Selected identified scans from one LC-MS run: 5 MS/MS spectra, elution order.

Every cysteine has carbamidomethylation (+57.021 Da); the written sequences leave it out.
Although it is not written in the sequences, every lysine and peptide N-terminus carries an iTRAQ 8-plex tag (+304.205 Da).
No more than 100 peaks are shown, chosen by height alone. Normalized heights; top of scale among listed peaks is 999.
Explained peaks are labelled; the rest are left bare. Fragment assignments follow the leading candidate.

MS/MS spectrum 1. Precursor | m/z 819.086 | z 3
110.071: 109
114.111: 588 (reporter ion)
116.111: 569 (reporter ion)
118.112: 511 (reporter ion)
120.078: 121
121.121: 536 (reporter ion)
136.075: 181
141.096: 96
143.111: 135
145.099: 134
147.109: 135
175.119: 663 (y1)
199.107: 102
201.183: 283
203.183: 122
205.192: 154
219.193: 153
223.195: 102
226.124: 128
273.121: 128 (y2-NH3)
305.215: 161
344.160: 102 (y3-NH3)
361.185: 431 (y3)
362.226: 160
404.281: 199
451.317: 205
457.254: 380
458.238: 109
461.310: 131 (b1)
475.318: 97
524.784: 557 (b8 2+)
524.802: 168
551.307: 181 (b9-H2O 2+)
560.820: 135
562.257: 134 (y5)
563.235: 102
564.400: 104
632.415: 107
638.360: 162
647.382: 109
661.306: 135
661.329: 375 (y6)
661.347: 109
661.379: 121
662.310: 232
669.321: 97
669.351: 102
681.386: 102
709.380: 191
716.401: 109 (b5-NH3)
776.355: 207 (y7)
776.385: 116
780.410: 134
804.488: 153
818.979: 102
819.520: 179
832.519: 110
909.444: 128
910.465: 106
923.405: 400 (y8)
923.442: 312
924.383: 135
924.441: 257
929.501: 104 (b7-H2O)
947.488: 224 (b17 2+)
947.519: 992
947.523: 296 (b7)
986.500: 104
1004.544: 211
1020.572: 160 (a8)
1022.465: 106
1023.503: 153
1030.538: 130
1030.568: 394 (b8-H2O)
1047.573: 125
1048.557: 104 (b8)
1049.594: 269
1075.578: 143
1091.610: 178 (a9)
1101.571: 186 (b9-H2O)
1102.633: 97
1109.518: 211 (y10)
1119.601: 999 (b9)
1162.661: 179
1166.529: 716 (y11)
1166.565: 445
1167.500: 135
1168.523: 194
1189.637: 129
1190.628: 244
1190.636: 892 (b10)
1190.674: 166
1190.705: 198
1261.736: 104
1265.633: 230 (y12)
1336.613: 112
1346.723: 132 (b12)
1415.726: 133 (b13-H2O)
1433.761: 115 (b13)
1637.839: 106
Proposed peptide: RGTGGVDTAAVGSVFDVSNADR (very strong)
Modifications: only the fixed ones; Monoisotopic mass: 2454.2406 Da; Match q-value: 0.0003; From protein: Creatine kinase M-type (CKB, A0ABI7XVN2); Protein's organism: Felis catus; Measured neutral mass: 2454.236 Da

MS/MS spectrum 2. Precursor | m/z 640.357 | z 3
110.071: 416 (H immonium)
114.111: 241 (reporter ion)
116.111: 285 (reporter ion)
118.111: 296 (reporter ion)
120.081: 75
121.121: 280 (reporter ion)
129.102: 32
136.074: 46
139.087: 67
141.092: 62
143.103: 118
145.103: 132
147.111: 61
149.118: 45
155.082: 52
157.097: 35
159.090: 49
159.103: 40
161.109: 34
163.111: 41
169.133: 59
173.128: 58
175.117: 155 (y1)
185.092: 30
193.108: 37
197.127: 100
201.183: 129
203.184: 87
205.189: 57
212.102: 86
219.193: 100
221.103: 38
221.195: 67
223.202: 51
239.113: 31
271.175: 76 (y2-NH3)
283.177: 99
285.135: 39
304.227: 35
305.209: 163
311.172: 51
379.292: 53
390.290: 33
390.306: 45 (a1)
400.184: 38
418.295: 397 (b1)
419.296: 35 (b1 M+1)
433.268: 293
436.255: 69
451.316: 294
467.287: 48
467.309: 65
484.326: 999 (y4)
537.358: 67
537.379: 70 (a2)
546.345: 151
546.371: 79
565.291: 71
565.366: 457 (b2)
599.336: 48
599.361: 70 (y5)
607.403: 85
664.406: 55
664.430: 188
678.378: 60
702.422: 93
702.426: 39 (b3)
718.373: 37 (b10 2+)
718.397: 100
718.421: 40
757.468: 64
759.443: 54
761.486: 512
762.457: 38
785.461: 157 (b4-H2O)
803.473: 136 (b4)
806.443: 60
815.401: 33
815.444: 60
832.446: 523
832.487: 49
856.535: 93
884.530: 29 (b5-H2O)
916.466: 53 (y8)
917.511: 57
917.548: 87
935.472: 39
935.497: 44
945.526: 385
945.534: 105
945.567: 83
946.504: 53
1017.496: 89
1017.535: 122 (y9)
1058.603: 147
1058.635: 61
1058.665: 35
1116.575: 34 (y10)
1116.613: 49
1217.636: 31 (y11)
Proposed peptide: IFHTVTTTDDPVIR (very strong)
Modifications: only the fixed ones; Monoisotopic mass: 1918.0467 Da; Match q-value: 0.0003; From protein: Eukaryotic translation initiation factor 3 subunit D (EIF3D, A0ABI8AAD7); Protein's organism: Felis catus; Measured neutral mass: 1918.049 Da

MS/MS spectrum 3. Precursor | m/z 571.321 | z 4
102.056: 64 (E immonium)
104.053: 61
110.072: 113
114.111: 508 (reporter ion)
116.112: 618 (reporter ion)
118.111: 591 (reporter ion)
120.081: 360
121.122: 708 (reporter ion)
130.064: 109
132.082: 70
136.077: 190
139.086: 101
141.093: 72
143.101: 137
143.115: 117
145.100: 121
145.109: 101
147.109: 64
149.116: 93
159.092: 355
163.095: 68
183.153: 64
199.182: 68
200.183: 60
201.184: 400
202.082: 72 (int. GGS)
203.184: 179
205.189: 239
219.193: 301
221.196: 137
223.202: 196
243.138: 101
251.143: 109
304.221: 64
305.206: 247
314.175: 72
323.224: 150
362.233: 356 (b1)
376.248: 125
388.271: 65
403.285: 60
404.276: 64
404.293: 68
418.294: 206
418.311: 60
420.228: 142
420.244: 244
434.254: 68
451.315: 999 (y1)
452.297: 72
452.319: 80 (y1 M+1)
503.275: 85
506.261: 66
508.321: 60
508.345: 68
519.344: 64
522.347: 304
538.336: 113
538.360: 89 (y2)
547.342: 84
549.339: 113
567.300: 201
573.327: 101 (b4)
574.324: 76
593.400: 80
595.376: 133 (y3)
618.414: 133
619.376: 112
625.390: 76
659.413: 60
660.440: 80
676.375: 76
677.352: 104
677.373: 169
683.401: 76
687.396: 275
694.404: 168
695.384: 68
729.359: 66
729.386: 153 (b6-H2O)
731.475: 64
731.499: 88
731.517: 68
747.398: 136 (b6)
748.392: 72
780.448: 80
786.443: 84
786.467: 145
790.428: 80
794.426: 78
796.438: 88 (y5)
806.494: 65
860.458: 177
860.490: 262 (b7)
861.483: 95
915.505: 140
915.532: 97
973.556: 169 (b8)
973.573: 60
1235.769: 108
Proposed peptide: GPGGSSLLIEALSNSGSK (strong)
Modifications: only the fixed ones; Monoisotopic mass: 2281.2739 Da; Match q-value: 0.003; From protein: Translational activator of cytochrome c oxidase I (TACO1, A0ABI7X8F8); Protein's organism: Felis catus; Measured neutral mass: 2281.255 Da

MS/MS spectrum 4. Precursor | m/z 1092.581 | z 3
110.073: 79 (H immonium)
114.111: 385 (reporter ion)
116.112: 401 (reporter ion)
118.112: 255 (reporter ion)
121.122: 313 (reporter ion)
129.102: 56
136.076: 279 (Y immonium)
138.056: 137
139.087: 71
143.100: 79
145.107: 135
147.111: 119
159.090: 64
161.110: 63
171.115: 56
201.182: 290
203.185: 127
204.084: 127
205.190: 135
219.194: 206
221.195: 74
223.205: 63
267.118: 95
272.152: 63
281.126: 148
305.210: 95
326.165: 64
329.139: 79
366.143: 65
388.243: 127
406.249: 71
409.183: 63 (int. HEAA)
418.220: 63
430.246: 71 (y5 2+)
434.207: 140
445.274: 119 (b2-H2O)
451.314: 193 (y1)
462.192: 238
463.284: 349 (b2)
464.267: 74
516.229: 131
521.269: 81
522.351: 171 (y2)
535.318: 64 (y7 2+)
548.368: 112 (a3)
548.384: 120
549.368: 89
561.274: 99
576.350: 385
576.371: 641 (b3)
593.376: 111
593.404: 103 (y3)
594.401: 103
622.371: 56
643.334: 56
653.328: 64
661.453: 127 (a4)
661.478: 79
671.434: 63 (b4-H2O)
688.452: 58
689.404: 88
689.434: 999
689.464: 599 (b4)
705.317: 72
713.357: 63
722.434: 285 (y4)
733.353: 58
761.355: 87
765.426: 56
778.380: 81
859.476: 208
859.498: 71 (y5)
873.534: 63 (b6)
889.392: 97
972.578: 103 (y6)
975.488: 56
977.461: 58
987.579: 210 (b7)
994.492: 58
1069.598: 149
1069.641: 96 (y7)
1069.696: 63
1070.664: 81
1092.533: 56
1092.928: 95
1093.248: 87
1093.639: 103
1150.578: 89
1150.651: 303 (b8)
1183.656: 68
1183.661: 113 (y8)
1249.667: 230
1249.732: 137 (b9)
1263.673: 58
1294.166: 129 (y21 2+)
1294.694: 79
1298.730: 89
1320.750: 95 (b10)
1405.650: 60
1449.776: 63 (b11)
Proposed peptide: TGLIPSNYVAEQAESIDNPLHEAAK (very strong)
Modifications: only the fixed ones; Monoisotopic mass: 3274.7295 Da; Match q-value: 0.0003; From protein: Osteoclast-stimulating factor 1 (OSTF1, A0ABI7YQL7); Protein's organism: Felis catus; Measured neutral mass: 3274.721 Da

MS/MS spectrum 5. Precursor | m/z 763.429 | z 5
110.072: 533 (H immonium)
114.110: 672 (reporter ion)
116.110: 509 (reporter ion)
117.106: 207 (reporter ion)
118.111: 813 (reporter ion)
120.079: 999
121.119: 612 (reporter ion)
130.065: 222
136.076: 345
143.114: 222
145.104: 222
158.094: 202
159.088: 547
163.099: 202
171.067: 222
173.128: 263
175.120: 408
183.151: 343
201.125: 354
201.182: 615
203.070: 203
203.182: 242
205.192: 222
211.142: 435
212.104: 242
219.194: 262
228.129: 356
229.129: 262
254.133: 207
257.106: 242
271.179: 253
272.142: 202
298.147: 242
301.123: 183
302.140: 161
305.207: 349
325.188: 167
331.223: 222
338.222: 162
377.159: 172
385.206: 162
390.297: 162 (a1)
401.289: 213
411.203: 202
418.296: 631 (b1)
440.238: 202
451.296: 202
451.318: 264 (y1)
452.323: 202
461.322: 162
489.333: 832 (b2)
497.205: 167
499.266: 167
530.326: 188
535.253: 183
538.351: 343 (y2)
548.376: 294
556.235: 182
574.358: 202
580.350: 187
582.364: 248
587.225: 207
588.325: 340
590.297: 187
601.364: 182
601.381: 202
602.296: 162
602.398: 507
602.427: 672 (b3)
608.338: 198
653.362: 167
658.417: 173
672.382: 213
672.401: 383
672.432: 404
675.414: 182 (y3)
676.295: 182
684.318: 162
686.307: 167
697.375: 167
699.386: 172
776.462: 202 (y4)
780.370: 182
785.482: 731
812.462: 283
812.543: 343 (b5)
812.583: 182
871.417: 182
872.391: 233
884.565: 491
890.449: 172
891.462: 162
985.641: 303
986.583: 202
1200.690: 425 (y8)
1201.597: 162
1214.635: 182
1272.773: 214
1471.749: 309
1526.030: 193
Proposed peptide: IALPLPNFSSLNLRETNLDSLPLVDTHSK (strong)
Modifications: only the fixed ones; Monoisotopic mass: 3812.1297 Da; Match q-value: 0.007; From protein: Vimentin (VIM, A0ABI7YXG4); Protein's organism: Felis catus; Measured neutral mass: 3812.109 Da

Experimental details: Source organism: Felis catus. Recorded for this sample: time: 7 days post-infection. The protease used was trypsin. Instrument | TripleTOF 5600.